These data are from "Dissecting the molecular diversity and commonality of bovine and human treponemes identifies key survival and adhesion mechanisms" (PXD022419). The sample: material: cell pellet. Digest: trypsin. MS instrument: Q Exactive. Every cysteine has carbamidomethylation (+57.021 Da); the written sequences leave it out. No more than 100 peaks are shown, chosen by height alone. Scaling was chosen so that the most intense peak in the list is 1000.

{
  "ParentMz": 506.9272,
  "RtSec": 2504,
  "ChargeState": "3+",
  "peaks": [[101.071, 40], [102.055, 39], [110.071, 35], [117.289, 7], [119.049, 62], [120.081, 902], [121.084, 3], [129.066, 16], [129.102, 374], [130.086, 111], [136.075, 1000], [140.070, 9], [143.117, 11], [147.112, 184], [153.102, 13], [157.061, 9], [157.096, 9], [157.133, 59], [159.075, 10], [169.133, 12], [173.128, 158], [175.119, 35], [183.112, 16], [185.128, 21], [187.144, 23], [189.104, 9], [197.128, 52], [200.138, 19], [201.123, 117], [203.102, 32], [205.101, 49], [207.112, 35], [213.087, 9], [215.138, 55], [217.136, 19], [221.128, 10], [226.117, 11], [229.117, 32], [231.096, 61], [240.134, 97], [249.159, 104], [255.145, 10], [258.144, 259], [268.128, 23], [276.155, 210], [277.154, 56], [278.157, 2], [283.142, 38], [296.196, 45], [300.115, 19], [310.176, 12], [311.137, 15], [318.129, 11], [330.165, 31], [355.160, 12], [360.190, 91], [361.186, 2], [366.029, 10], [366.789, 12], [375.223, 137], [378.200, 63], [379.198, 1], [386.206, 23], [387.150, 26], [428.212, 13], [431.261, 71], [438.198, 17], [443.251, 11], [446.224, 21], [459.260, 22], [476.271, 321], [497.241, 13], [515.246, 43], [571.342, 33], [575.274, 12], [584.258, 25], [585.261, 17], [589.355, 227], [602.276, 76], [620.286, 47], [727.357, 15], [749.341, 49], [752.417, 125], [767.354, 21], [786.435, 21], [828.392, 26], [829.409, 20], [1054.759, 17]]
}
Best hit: SKTESSFYLTVEK
Match confidence: high
Modifications: none
Calculated monoisotopic mass: 1517.7613 Da
Mass error: -1.0 ppm
Explained intensity: 83%
Backbone bonds with an ion: 8 of 12
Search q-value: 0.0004
Protein: DUF2259 domain-containing protein (HMPREF9195_00234, A0AA87NRG4)
Stretches of unproven order: S1-E4
Annotation: 102.055 imm E, 120.081 imm F, 121.084 imm F isotope, 129.102 y1-H2O, 130.086 y1-NH3, 136.075 imm Y, 147.112 y1, 173.128 internal TV-CO, 183.112 internal TV-H2O, 187.144 internal LT-CO, 197.128 internal LT-H2O, 201.123 internal TV, 203.102 internal TE-CO, 213.087 internal TE-H2O, 215.138 internal LT, 229.117 internal VE, 231.096 internal TE, 249.159 internal YL-CO, 258.144 y2-H2O, 276.155 y2, 277.154 internal YL, 278.157 internal YL isotope, 283.142 internal FY-CO, 311.137 internal FY, 318.129 internal TES, 330.165 internal TVE, 360.190 internal YLT-H2O, 375.223 y3, 378.200 internal YLT, 428.212 b4-H2O, 443.251 internal LTVE, 446.224 b4, 476.271 y4, 515.246 b5-H2O, 571.342 y5-H2O, 589.355 y5, 602.276 b6-H2O, 620.286 b6, 749.341 b7-H2O, 752.417 y6, 767.354 b7